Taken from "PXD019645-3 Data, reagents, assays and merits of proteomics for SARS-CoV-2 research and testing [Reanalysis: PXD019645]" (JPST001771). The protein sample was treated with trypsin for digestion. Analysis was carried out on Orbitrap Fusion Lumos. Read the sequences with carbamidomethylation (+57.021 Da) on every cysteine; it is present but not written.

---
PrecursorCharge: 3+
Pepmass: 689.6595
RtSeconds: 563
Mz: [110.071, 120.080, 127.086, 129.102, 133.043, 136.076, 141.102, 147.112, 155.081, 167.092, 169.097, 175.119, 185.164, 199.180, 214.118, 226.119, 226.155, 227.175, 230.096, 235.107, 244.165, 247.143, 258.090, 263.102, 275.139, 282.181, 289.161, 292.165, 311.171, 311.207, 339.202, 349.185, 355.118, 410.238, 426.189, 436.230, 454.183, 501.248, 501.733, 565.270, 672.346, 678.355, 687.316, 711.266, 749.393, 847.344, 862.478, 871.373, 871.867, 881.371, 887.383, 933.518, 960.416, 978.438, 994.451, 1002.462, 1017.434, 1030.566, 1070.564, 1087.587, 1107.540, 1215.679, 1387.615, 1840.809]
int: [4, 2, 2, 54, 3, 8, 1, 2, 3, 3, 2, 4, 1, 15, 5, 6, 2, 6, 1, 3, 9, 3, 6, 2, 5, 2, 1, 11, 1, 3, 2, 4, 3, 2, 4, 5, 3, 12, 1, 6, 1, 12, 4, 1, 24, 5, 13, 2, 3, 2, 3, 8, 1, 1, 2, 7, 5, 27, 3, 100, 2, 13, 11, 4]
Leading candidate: LLVCGHPCIGLCGEPCPK (prob. 0.99)
Mods: only the fixed ones; Molecular formula: C87H143N25O25S4; Explained intensity: 31%; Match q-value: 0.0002; Stretches of unproven order: C4-H6, P7-I9, G13-E14, P15-C16
Fragment ions:
129.102	y1-H2O
199.180	a2
501.248	y4
1387.615	y12
244.165	y2
227.175	b2
847.344	y7
1017.434	y9
687.316	y6
110.071	imm H
1840.809	y16
133.043	imm C(cam)
871.867	y15²⁺ iso1
147.112	y1
226.155	y2-H2O
1107.540	b10
871.373	y15²⁺
960.416	y8
Probably mixed in: YKGPALALEFNR, 2+, precursor 689.88. Ions: y1 175.119, y2 289.161, b2 292.165, b3 349.185, y3 436.230, y4 565.270, y5 678.355, y6 749.393, y7 862.478, y8 933.518, y9 1030.566, y10 1087.587, y11 1215.679